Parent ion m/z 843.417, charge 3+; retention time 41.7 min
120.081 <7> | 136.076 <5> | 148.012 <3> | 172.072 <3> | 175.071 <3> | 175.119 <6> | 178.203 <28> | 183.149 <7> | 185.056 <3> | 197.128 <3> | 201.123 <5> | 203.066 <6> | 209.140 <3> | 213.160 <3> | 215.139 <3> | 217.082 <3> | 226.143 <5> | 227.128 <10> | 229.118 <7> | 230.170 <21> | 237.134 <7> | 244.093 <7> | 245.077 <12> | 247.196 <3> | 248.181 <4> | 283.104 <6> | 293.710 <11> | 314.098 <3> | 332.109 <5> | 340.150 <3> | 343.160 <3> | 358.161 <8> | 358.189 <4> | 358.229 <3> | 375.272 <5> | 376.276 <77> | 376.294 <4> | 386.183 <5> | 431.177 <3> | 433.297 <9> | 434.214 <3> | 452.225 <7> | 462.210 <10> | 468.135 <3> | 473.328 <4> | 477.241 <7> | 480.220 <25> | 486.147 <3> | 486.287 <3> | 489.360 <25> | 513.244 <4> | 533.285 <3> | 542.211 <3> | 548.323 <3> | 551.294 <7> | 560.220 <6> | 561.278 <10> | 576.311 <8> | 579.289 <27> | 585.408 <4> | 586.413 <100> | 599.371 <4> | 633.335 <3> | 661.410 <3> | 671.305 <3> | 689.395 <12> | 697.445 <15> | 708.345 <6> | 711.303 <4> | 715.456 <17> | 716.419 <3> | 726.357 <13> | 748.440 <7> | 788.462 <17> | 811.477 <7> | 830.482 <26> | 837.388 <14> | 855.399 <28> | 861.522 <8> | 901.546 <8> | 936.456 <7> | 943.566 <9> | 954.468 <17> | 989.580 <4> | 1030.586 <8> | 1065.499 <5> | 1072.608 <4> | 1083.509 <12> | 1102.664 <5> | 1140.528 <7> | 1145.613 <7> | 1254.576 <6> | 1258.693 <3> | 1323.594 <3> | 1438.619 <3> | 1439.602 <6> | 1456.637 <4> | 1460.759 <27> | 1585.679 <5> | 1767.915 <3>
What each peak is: 376.276 [y1 +K[TMT6plex]] | 489.360 [y2 +I] | 586.413 [y3 +P] | 293.710 [y3 2+] | 715.456 [y4 +E] | 358.229 [y4 2+] | 830.482 [y5 +D] | 943.566 [y6 +L] | 1072.608 [y7 +E] | 244.093 [b2 +EN] | 343.160 [b3 +V] | 480.220 [b4 +H] | 579.289 [b5 +V] | 726.357 [b6 +F] | 855.399 [b7 +E] | 954.468 [b8 +V] | 1083.509 [b9 +E] | 1140.528 [b10 +G] | 1254.576 [b11 +N] | 671.305 [b12 2+ +S] | 1456.637 [b13 +D] | 1585.679 [b14 +E] | 697.445 [y4-H2O] | 462.210 [b4-H2O] | 561.278 [b5-H2O] | 708.345 [b6-H2O] | 837.388 [b7-H2O] | 936.456 [b8-H2O] | 1065.499 [b9-H2O] | 1323.594 [b12-H2O] | 1438.619 [b13-H2O] | 1439.602 [b13-NH3] | 452.225 [a4] | 551.294 [a5] | 172.072 [int(GN)] | 175.071 [int(SD-CO)] | 185.056 [int(SD-H2O)] | 201.123 [int(EV-CO)] | 203.066 [int(SD)] | 209.140 [int(VH-CO)] | 217.082 [int(DE-CO)] | 229.118 [int(EV)] | 237.134 [int(VH)] | 245.077 [int(DE)] | 314.098 [int(SDE-H2O)] | 332.109 [int(SDE)] | 340.150 [int(EVE-H2O)] | 358.161 [int(EVE)] | 513.244 [int(HVFE)] | 120.081 [immonium F] | 230.170 [whole tag]
Plausible peptides:
- ENVHVFEVEGNSDELDEPIK[TMT6plex]	firm, 99%
Modified residues: a TMT 6/10/11-plex tag on K20 | Chemical formula: C107[13C]4H171N26[15N]O40 | Monoisotopic mass: 2527.2281 Da | Bonds covered: 18 of 19 | Protein match: Threonine synthase-like 2 (Thnsl2, Q80W22) | Location: 184-203 | Neutral mass: 2527.229 Da

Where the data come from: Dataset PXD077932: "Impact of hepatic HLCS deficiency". The sample is from Mus musculus. Experimental condition: run type: fraction series; material: liver; genotype: Hlcs floxed; time: 24 h fasted; tmt mix: eGFP-injected control and iCre-injected Hlcs liver knockout; fraction: 1. The protease here was trypsin. Fragmentation was carried out by HCD, with Orbitrap Fusion Lumos as the instrument.